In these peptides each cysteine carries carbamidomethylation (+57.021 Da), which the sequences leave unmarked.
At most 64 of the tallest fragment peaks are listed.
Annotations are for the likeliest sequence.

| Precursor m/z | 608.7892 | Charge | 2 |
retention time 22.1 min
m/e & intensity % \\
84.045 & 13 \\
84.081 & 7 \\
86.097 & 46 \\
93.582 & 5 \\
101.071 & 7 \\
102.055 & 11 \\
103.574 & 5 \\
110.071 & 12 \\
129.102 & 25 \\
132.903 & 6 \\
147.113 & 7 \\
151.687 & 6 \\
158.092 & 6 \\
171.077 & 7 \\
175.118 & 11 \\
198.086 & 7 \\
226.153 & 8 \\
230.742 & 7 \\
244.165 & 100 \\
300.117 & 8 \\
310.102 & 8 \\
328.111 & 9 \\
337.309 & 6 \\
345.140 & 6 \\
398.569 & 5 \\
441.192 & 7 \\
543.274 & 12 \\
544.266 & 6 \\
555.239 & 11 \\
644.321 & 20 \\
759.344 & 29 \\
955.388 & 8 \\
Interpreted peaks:
Imm-E-H2O	84.045
Imm-K-NH3	84.081
Imm-L/I	86.097
a1	101.071
Imm-E	102.055
y1-H2O	129.102
y1	147.113
b2-H2O	198.086
y2-H2O	226.153
y2	244.165
int(PSD)	300.117
b3-NH3	328.111
b3	345.140
b4-NH3	441.192
y5	543.274
b5-H2O	555.239
y6	644.321
y7	759.344
b9-H2O	955.388
Peptide: QSEIDTPSDPK 0.99
Monoisotopic mass: 1215.5619 Da | Error: +1.6 ppm | Intensity explained: 79% | Protein: Zinc knuckle domain-containing protein (TGGT1_218358, S7WA64) | Taxon: Toxoplasma gondii

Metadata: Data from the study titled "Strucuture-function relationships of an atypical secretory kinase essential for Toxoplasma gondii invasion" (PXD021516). Organism of origin: Toxoplasma gondii GT1. Proteolysis: trypsin. Instrument | Q Exactive Plus.